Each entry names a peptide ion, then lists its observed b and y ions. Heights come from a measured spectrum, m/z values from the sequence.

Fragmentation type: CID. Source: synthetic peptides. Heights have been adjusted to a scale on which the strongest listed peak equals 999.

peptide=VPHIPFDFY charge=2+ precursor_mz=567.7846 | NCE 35
182.081 350 (y1)
329.150 370 (y2)
334.187 40 (b3)
403.713 30 (b7 2+)
444.177 40 (y3)
447.271 450 (b4)
477.248 450 (b8 2+)
518.250 40 (y8 2+)
544.324 100 (b5)
591.245 20 (y4)
688.298 529 (y5)
691.393 130 (b6)
801.382 40 (y6)
806.420 450 (b7)
938.441 20 (y7)
953.488 999 (b8)

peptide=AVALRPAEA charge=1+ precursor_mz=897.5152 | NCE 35
355.234 50 (b4)
387.187 150 (y4)
511.335 739 (b5)
543.289 30 (y5)
656.373 70 (y6)
679.425 50 (b7)
727.410 40 (y7)
808.468 999 (b8)
826.478 789 (y8)

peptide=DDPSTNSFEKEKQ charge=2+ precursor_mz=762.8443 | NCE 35
275.171 10 (y2)
532.309 40 (y4)
630.237 60 (b6)
647.817 999 (y11 2+)
661.352 20 (y5)
689.810 50 (b12 2+)
705.331 130 (y12 2+)
808.420 20 (y6)
895.452 30 (y7)
993.380 20 (b9)
1009.495 30 (y8)
1110.543 20 (y9)
1250.517 50 (b11)
1378.612 20 (b12)

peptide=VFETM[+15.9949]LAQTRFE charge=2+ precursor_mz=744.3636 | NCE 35
247.144 80 (b2)
295.129 340 (y2)
376.187 80 (b3)
432.732 30 (y7 2+)
451.230 549 (y3)
477.234 60 (b4)
506.250 30 (y8 2+)
552.278 999 (y4)
556.774 90 (y9 2+)
597.303 699 (b10 2+)
621.295 110 (y10 2+)
624.270 160 (b5)
670.837 749 (b11 2+)
680.336 819 (y5)
694.829 150 (y11 2+)
751.373 549 (y6)
808.391 370 (b7)
864.457 450 (y7)
936.450 559 (b8)
1011.493 190 (y8)
1037.497 300 (b9)
1112.541 350 (y9)
1193.598 789 (b10)
1241.583 210 (y10)
1340.667 20 (b11)

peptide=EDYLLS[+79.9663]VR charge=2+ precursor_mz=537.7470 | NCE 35
175.119 90 (y1)
245.077 90 (b2)
274.187 110 (y2)
277.639 10 (y4 2+)
334.181 20 (y5 2+)
408.140 70 (b3)
415.712 100 (y6 2+)
441.186 999 (y3)
473.226 80 (y7 2+)
521.224 140 (b4)
554.270 490 (y4)
634.308 100 (b5)
667.354 180 (y5)
801.307 10 (b6)
830.417 130 (y6)
900.375 20 (b7)
945.444 10 (y7)

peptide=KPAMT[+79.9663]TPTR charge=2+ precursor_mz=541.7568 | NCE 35
175.119 180 (y1)
214.620 30 (b4 2+)
226.155 350 (b2)
276.167 10 (y2)
297.192 50 (b3)
305.127 30 (b5 2+)
328.144 60 (y5 2+)
355.651 140 (b6 2+)
373.219 999 (y3)
393.664 320 (y6 2+)
404.177 80 (b7 2+)
428.233 180 (b4)
429.183 220 (y7 2+)
454.701 50 (b8 2+)
477.709 839 (y8 2+)
609.247 120 (b5)
655.281 150 (y5)
710.294 220 (b6)
786.322 180 (y6)
807.347 70 (b7)
857.359 679 (y7)
908.395 60 (b8)
954.411 200 (y8)

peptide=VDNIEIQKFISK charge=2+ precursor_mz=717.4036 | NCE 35
215.103 70 (b2)
234.145 340 (y2)
329.146 40 (b3)
347.229 290 (y3)
432.271 20 (y7 2+)
442.230 20 (b4)
470.759 240 (b8 2+)
494.297 759 (y4)
496.792 20 (y8 2+)
544.293 10 (b9 2+)
553.334 120 (y9 2+)
571.272 130 (b5)
610.356 999 (y10 2+)
622.392 10 (y5)
644.351 30 (b11 2+)
667.869 220 (y11 2+)
684.356 40 (b6)
750.451 20 (y6)
812.415 10 (b7)
863.535 30 (y7)
940.510 270 (b8)
992.578 10 (y8)
1087.578 190 (b9)
1200.662 519 (b10)
1219.704 70 (y10)
1287.694 210 (b11)